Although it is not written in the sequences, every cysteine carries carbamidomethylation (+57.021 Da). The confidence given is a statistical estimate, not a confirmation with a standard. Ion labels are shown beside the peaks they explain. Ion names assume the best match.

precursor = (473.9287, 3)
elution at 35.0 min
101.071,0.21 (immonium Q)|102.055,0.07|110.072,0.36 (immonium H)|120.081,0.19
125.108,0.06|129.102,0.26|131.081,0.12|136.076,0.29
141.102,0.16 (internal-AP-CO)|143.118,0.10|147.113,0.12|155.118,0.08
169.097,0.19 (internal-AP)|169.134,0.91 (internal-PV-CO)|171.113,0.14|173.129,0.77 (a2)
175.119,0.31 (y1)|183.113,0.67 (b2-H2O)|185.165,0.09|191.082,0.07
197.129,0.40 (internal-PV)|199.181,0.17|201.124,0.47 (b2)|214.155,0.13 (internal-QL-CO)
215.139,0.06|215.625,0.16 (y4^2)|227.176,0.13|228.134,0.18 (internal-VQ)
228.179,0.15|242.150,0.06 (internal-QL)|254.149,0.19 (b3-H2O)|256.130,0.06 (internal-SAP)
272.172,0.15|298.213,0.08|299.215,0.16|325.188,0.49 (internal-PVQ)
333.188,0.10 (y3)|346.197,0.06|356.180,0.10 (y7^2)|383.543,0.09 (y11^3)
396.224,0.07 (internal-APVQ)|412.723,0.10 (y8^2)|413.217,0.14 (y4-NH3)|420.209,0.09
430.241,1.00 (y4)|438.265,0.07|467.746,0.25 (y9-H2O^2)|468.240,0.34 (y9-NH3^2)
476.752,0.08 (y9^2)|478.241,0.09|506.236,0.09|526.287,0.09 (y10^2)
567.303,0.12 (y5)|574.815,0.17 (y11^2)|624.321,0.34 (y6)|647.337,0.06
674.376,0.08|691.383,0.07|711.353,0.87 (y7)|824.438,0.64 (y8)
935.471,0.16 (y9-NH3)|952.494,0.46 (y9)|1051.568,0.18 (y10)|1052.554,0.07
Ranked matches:
1. LSAPVQLSGHPASR [0.99]
Elemental formula: C61H102N20O19
Calculated monoisotopic mass: 1418.7630 Da
Precursor mass error: +0.9 ppm
Explained intensity: 78%
Bonds covered: 11 of 13
Neutral mass: 1418.764 Da
Order not shown by the fragments: L1-S2, A12-S13

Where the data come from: Proteolysis: trypsin. Instrument = Q Exactive; fragmentation = HCD.